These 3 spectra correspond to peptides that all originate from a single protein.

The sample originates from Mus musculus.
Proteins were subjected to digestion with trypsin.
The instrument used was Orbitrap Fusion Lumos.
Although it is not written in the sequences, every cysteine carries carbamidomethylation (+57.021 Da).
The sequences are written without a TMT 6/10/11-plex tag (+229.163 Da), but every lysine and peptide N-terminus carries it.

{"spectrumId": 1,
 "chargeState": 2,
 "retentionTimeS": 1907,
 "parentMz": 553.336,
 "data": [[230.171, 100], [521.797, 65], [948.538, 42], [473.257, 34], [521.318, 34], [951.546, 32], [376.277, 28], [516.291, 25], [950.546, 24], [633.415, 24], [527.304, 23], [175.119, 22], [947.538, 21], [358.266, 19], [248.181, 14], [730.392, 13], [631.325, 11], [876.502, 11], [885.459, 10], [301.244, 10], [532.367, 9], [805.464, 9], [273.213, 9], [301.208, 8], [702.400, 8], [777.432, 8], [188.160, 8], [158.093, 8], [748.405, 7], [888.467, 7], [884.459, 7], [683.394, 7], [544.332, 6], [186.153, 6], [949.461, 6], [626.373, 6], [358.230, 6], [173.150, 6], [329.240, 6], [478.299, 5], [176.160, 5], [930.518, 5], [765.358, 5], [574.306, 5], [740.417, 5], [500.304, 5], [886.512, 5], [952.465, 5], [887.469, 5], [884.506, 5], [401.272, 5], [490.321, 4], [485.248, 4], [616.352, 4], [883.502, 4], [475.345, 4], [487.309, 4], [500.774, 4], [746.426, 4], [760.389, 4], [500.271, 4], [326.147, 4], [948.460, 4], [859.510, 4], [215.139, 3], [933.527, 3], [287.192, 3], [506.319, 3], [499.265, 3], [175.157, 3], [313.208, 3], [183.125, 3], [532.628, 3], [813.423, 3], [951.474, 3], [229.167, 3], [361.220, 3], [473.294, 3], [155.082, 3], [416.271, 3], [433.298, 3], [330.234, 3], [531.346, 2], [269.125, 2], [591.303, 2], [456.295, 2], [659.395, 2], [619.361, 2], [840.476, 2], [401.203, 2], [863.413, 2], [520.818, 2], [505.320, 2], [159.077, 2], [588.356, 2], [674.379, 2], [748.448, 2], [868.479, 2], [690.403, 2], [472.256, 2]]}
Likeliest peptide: AGDTGVK (confidence 0.99)
Peak labels: 376.28 y1 +K, 475.35 y2 +V, 532.37 y3 +G, 633.42 y4 +T, 748.45 y5 +D, 805.46 y6 +G, 301.21 b1 +A, 358.23 b2 +G, 473.26 b3 +D, 574.31 b4 +T, 631.33 b5 +G, 730.39 b6 +V, 358.27 y1-H2O, 273.21 a1, 330.23 a2, 702.40 a6, 544.33 p-H2O++, 230.17 tag ion

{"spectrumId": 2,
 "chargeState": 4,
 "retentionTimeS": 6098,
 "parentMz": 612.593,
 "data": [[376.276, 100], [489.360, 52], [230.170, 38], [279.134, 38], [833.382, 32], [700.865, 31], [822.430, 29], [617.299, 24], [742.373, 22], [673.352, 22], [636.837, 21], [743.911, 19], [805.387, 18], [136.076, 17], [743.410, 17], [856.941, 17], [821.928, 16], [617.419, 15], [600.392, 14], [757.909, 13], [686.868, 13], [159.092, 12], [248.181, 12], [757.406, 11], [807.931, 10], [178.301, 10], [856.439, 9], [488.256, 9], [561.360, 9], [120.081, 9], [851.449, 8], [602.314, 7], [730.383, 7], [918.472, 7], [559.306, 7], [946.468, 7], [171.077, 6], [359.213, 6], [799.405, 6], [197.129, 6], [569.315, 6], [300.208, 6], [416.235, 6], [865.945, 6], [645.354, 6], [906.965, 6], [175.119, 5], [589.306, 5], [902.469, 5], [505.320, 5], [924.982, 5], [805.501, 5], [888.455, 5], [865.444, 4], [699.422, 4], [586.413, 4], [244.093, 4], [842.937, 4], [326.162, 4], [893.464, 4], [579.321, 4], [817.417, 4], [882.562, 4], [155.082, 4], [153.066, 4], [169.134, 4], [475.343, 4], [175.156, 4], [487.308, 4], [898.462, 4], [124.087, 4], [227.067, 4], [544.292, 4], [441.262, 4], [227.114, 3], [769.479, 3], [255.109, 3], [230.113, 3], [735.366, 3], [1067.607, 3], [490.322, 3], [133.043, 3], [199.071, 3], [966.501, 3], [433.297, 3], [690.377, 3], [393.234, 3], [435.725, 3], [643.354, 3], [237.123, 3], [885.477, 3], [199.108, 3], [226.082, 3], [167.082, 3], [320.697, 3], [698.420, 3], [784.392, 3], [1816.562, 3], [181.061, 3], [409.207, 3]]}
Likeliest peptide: EEELSALRDQLESTQIK (confidence 0.99)
Peak labels: 376.28 y1 +K, 489.36 y2 +I, 617.42 y3 +Q, 805.50 y5 +ST, 359.21 b1 +E, 488.26 b2 +E, 617.30 b3 +E, 730.38 b4 +L, 817.42 b5 +S, 888.46 b6 +A, 579.32 b8++ +LR, 636.84 b9++ +D, 700.87 b10++ +Q, 757.41 b11++ +L, 821.93 b12++ +E, 865.44 b13++ +S, 600.39 y3-NH3, 799.41 b5-H2O, 856.44 b13-H2O++, 906.97 b14-H2O++, 589.31 a3, 230.17 tag ion, 757.91 b11++ isotope, 822.43 b12++ isotope, 856.94 b13-H2O++ isotope, 865.95 b13++ isotope

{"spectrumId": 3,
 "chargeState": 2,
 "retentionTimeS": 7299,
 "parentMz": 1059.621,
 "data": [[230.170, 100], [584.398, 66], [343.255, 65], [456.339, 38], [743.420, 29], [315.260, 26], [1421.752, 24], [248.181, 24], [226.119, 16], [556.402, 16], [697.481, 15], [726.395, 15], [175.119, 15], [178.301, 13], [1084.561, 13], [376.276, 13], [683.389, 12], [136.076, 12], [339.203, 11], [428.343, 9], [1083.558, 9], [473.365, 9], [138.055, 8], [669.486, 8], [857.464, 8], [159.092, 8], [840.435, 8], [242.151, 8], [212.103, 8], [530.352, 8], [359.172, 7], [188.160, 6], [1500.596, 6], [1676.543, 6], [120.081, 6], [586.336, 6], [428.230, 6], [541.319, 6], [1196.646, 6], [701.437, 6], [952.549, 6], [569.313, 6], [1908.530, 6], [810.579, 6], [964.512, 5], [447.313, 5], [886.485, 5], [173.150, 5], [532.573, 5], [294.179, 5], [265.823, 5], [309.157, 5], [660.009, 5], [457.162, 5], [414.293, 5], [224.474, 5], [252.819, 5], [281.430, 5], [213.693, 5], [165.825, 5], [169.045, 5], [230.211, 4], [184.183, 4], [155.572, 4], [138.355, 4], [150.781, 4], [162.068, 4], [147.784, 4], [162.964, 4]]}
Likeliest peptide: LIQIPQLPENPPNFLR (confidence 0.99)
Peak labels: 175.12 y1 +R, 743.42 y6, 857.46 y7 +N, 1083.56 y9 +PE, 1196.65 y10 +L, 1421.75 y12 +PQ, 343.26 b1 +L, 456.34 b2 +I, 584.40 b3 +Q, 697.48 b4 +I, 726.40 y6-NH3, 840.44 y7-NH3, 315.26 a1, 428.34 a2, 556.40 a3, 669.49 a4, 212.10 internal NP, 226.12 internal PQ, 242.15 internal IQ, 309.16 internal NPP, 339.20 internal QIP, 359.17 internal PNF, 569.31 internal PPNFL, 120.08 imm F, 230.17 tag ion

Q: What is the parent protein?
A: Huntingtin-interacting protein 1 (Hip1, Q8VD75).

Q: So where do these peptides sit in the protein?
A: LIQIPQLPENPPNFLR (285-300), EEELSALRDQLESTQIK (580-596), AGDTGVK (802-808).

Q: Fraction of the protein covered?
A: That is 40 of 1029 residues, so 4%.